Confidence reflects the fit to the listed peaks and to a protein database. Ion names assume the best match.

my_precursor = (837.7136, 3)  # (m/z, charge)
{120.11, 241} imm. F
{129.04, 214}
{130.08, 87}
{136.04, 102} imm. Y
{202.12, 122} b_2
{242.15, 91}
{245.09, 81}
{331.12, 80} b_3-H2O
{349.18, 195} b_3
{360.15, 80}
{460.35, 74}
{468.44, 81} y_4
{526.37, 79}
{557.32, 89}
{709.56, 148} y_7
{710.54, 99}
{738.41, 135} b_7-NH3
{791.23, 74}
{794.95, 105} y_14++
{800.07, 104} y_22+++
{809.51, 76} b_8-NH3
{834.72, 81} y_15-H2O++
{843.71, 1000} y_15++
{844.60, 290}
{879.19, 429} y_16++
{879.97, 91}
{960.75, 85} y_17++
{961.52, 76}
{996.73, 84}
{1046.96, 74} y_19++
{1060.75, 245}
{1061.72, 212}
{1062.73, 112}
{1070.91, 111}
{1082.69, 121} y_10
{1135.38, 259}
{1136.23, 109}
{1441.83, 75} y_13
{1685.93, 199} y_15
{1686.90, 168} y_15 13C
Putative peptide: NSFATAYAPFDDEDEEGALAHLK [0.99]
PTMs: none
Elemental formula: C111H159N27O40
Monoisotopic mass: 2510.1238 Da
Precursor mass error: -1.9 ppm
Bond coverage: 12 of 22
Protein: Apicoplast-associated thioredoxin family protein Atrx1 (TGME49_312110, S8EUK3)
Protein positions: 278-300
Species: Toxoplasma gondii
Precursor neutral mass: 2510.119 Da
Residues whose order the peaks leave open: T5-A6, D11-E13, D14-E16, G17-L19, A20-K23

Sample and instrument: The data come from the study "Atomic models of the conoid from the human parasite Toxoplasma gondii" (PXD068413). Sample: Toxoplasma gondii. Proteins were digested with trypsin. For these measurements the instrument was Orbitrap Eclipse. MS2 resolution: low (0.5 m/z tolerance).